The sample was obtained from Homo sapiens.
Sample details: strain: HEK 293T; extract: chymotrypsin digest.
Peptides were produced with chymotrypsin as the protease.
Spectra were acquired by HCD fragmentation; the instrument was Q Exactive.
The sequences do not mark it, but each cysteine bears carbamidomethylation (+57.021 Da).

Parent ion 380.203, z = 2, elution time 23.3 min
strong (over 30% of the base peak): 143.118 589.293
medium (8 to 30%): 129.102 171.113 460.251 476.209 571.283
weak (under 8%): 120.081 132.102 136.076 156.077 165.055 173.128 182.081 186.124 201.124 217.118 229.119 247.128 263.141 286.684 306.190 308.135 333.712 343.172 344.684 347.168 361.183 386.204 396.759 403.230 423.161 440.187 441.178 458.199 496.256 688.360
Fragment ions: 132.102 (y1), 247.128 (y2), 403.230 (y3), 460.251 (y4), 589.293 (y5), 688.360 (y6), 344.684 (y6(2+)), 171.113 (b2), 229.119 (y2-H2O), 386.204 (y3-NH3), 571.283 (y5-H2O), 496.256 (b5-NH3), 143.118 (a2), 343.172 (internal-EGR), 458.199 (internal-EGRD)
Peptide call: AVEGRDL, 99%
Modifications: none
Cleavages seen: 6 of 6
Taxon: Homo sapiens